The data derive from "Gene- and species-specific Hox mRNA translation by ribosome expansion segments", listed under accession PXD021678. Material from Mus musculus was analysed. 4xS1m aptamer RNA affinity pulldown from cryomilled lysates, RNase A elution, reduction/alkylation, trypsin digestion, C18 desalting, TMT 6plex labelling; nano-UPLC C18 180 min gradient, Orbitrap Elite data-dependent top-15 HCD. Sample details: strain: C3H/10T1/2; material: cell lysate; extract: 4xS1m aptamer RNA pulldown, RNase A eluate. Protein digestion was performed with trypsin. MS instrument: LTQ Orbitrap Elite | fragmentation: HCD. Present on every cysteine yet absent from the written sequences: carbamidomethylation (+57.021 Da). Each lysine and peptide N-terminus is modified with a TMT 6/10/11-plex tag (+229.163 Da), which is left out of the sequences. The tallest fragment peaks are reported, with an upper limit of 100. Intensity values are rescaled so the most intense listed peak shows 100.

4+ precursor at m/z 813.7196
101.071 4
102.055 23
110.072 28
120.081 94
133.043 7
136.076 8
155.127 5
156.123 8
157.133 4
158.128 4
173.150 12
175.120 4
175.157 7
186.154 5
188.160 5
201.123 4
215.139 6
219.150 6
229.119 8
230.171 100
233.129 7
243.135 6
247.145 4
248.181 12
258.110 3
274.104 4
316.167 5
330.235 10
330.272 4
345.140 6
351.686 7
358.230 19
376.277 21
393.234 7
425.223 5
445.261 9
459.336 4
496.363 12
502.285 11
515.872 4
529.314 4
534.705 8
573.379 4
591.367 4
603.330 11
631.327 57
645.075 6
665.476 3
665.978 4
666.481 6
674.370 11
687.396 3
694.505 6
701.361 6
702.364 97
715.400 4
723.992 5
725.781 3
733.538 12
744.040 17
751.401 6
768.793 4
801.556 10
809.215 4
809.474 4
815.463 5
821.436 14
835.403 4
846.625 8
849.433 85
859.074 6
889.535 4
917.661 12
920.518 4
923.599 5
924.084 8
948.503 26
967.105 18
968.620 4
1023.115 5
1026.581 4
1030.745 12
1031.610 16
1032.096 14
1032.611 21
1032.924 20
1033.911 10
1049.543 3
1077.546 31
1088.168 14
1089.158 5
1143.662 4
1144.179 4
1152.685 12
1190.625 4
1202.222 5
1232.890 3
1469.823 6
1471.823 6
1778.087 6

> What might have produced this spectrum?
QSGEAFVELESEDDVKLALKK, probability 99%

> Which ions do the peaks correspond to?
imm Q 101.071 | imm E 102.055 | imm F 120.081 | int VE-CO 201.123 | int EL-CO 215.139 | int FV-CO 219.150 | int VE 229.119 | cleaved tag 230.171 | int EL 243.135 | int FV 247.145 | int GEA 258.110 | int SGE 274.104 | a1 330.235 | int SGEA 345.140 | b1 358.230 | y1 376.277 | b2 445.261 | y4²⁺ 459.336 | y7³⁺ 496.363 | b3 502.285 | y5²⁺ 515.872 | y8³⁺ 534.705 | a4 603.330 | b4 631.327 | y11³⁺ 645.075 | a5 674.370 | y6²⁺ 694.505 | b5 702.364 | y13³⁺ 725.781 | y2 733.538 | y7²⁺ 744.040 | y14³⁺ 768.793 | y8²⁺ 801.556 | p-H2O⁴⁺ 809.215 | p-NH3⁴⁺ 809.474 | a6 821.436 | y3 846.625 | b6 849.433 | y9²⁺ 859.074 | y4 917.661 | y10²⁺ 923.599 | b7 948.503 | y11²⁺ 967.105 | y12-NH3²⁺ 1023.115 | y5 1030.745 | b8 1077.546 | y13²⁺ 1088.168 | y14-NH3²⁺ 1144.179 | y14²⁺ 1152.685 | b9 1190.625 | y15²⁺ 1202.222

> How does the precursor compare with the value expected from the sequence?
The m/z calculates to 813.7191, so the error is +0.6 ppm.

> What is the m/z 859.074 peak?
The ion at m/z 859.074 is y9²⁺, corresponding to the last 9 residues (DDVKLALKK), charge 2+.